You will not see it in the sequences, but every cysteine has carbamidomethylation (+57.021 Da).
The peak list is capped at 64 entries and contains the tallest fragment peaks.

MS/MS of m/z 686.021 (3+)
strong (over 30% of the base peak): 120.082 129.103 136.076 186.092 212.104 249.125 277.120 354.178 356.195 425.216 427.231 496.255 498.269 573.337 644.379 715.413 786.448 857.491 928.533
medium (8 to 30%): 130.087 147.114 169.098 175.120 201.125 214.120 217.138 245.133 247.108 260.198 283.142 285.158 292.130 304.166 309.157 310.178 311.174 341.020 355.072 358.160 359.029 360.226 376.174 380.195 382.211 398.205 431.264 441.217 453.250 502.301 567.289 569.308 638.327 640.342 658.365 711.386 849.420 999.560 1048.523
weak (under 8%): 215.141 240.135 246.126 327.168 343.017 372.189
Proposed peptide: [Acetyl]-DKGRERMAAAAAAAAAAAAAAQ [60%]; else other [40%]
Explained peaks: -

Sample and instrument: Species: Homo sapiens. Which fragmentation method? HCD.